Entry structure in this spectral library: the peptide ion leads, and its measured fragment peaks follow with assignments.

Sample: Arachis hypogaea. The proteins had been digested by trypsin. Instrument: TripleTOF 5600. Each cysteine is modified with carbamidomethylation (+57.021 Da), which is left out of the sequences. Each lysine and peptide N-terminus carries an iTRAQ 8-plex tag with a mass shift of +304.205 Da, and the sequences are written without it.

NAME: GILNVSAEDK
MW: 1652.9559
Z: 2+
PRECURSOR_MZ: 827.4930
m/e,intensity,Ion
110.071,2.6,
138.052,2.7,
143.105,5.2,
147.113,3.7,
159.100,2.7,
163.101,3.7,
175.126,4.3,
201.183,9.5,
201.191,3.7,
205.190,4.4,
219.193,10.0,
305.207,2.6,
347.212,2.6,
362.235,11.1,b1
420.251,4.2,
447.321,2.6,a2
447.330,2.6,
451.303,4.2,
451.309,4.2,
451.325,11.6,y1
475.312,11.5,b2
475.333,3.7,
516.282,2.8,
566.347,6.4,y2
588.391,4.7,
588.401,2.6,b3
588.411,5.3,
598.358,2.6,
695.384,2.6,y3
702.440,11.6,b4
766.417,4.2,y4
790.950,5.2,
801.483,3.1,
801.542,3.1,
818.407,3.8,
819.471,3.0,
853.469,9.0,y5
888.539,6.8,b6
894.433,2.7,
1050.539,2.7,
1066.590,3.3,
1088.655,3.7,
1179.602,3.7,
1179.645,4.2,y8
1179.678,3.3,
1179.688,2.7,
1203.626,9.2,b9
1220.700,2.6,
1349.706,3.2,
1349.721,2.6,
1349.732,3.2,
1349.744,6.9,
1349.758,5.3,
1349.768,3.7,
1349.802,8.2,
1435.730,3.3,
1435.767,3.1,
1493.867,2.6,
1581.863,4.7,
1635.907,5.5,
1653.950,100.0,prec
1653.985,36.8,
1654.001,20.1,
2482.265,3.5,
Confidence in the match: 99%